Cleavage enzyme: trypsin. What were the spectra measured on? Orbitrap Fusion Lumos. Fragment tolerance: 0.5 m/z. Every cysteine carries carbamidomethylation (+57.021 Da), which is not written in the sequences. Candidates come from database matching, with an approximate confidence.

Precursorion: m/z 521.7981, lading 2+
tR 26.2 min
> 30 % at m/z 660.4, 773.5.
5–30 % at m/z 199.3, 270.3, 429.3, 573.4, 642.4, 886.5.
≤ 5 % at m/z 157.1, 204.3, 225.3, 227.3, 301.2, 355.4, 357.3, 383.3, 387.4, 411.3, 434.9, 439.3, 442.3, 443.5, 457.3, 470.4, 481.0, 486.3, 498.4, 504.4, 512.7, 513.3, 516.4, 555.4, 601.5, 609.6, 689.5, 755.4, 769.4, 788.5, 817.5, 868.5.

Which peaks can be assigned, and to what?
y2 (204.3), y5 (429.3), y6 (516.4), y7 (573.4), y8 (660.4), y9 (773.5), y9^2 (387.4), y10 (886.5), b2 (157.1), b3 (270.3), b4 (383.3), b5 (470.4), y5-H2O (411.3), y7-H2O (555.4), y8-H2O (642.4), y9-H2O (755.4), a4 (355.4)

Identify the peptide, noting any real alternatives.
1. GVLISGSPGAGK (99%)

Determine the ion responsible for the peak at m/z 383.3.
The m/z 383.3 peak is b4, meaning the first 4 residues (GVLI), charge 1+.

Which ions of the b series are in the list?
b2, b3, b4 and b5.